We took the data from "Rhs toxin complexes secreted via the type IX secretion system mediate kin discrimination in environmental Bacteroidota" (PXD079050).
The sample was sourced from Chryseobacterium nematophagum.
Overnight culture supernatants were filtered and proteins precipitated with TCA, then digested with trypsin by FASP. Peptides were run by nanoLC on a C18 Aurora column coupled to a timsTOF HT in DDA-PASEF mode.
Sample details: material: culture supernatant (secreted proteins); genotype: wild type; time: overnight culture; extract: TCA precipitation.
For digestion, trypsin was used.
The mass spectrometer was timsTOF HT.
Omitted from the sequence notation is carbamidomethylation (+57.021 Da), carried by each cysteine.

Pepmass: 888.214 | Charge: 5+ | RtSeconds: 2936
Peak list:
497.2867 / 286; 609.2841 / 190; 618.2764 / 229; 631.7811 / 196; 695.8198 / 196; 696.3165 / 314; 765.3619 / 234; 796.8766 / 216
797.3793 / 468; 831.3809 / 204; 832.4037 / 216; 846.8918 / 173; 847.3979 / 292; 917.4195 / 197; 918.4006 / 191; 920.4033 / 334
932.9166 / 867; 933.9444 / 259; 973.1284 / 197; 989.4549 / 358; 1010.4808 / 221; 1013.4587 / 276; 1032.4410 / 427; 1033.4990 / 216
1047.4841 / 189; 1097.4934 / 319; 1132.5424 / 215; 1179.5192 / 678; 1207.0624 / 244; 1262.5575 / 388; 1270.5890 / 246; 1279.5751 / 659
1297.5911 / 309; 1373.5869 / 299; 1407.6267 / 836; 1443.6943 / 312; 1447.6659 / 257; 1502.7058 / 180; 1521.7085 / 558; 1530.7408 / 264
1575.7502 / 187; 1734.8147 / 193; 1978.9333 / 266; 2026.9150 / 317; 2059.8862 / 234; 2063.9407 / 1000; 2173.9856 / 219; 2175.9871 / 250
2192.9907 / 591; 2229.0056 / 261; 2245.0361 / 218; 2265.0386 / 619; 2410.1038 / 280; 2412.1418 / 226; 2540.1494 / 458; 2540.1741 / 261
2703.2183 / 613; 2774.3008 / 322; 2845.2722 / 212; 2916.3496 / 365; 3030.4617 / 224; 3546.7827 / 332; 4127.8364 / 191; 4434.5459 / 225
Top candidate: RPN(deam)GYNQSNFTQIAAAYEFAQSIGDYSTNSPNHHGTPPQR
Est. probability: 65%
Runners-up: RPNGYNQ(deam)SNFTQIAAAYEFAQSIGDYSTNSPNHHGTPPQR, probability 15%; RPNGYN(deam)QSNFTQIAAAYEFAQSIGDYSTNSPNHHGTPPQR, probability 5%; another sequence or form, probability 15%
Labelled peaks (first sequence): 497.2867 y4; 765.3619 y14^2; 846.8918 y15^2; 932.9166 y17^2; 989.4549 y18^2; 2192.9907 y20; 1132.5424 y21^2; 2540.1494 y23; 1270.5890 y23^2; 847.3979 y23^3; 2703.2183 y24; 2774.3008 y25; 2845.2722 y26; 2916.3496 y27; 1010.4808 y28^3; 831.3809 b7; 918.4006 b8; 1032.4410 b9; 1179.5192 b10; 1521.7085 b13; 796.8766 b14^2; 832.4037 b15^2; 1734.8147 b16; 2026.9150 b18; 2173.9856 b19; 2245.0361 b20; 2175.9871 y20-NH3; 1262.5575 b11-H2O; 631.7811 b11-H2O^2; 695.8198 b12-H2O^2; 696.3165 b12-H2O^2+i